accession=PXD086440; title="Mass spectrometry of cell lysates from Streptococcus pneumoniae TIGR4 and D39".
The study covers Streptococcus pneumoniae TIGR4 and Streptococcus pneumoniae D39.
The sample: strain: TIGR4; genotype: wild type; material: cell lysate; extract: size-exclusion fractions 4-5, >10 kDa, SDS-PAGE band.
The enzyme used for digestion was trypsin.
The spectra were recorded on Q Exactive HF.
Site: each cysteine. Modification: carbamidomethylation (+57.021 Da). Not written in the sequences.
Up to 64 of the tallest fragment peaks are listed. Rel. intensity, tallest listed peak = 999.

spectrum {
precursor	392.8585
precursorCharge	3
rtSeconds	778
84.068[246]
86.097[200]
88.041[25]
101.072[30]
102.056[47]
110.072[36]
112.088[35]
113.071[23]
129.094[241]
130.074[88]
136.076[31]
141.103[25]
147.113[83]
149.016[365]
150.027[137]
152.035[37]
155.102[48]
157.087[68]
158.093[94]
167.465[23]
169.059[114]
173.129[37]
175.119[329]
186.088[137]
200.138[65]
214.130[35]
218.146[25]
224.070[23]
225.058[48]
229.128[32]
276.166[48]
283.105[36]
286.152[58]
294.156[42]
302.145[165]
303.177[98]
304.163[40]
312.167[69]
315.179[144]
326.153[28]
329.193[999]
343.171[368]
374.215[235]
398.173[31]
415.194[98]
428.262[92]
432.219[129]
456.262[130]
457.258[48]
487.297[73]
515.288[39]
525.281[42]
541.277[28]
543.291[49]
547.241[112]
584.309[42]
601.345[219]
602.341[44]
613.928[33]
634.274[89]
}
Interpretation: RGELSSDQER
Confidence: almost certain
Chemical formula: C45H77N17O20
Theoretical neutral mass: 1175.5531 Da
Error: +0.5 ppm
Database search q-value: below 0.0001
Protein: Phosphoenolpyruvate carboxylase (ppc, Q04KL8)
Residues: 872-881
Protein's organism: Streptococcus pneumoniae
Stretches of unproven order: R1-G2
Explained peaks: 86.097 (immonium L/I), 88.041 (immonium D), 101.072 (immonium Q), 102.056 (immonium E), 112.088 (immonium R-17), 158.093 (y1-17), 175.119 (y1), 214.130 (b2), 286.152 (y2-18), 304.163 (y2), 315.179 (a3), 343.171 (b3), 415.194 (y3-17), 428.262 (a4), 432.219 (y3), 456.262 (b4), 525.281 (b5-18), 543.291 (b5), 547.241 (y4), 634.274 (y5)
Further peaks fit a co-eluting peptide: GQNIAGAR (2+), giving 186.088 (b2), 303.177 (y3), 374.215 (y4), 487.297 (y5), 541.277 (b6), 601.345 (y6)